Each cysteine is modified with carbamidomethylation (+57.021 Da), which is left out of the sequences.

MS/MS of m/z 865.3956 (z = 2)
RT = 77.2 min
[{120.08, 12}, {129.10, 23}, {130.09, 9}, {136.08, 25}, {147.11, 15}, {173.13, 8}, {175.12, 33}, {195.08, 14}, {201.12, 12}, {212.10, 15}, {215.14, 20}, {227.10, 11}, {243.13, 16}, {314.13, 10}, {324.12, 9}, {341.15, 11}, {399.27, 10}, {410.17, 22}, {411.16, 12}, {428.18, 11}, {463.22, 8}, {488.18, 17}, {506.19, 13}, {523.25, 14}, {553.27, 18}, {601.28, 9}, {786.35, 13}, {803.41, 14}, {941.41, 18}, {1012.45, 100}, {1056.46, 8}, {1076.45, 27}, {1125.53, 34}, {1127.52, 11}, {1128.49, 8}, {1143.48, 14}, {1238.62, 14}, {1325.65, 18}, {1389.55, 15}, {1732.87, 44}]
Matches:
#1 NPESILPEM[Oxidation]HFEDR | fairly confident
Mods: oxidation on M9; Chemical formula: C74H112N20O26S; Theoretical neutral mass: 1728.7777 Da; Mass error: -0.6 ppm; Backbone bonds with an ion: 5 of 13; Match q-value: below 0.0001; Source protein: Reticulocalbin-3 (A0A3Q0KJY8); Position in protein: 30-43; Species: Schistosoma mansoni; Measured neutral mass: 1728.777 Da; Stretches of unproven order: N1-P2, P7-D13
Peak identities: 175.12 y1; 1076.45 y8; 212.10 b2; 341.15 b3; 428.18 b4; 786.35 y6-64; 1012.45 y8-64; 1125.53 y9-64; 1238.62 y10-64; 1325.65 y11-64; 195.08 b2-17; 324.12 b3-17; 410.17 b4-18; 523.25 b5-18; 314.13 int(PES); 120.08 imm F

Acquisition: Taxonomy: Schistosoma mansoni. Experimental condition: material: male head; time: adult, 45 days after mouse infection; sex: male. Proteolysis: trypsin.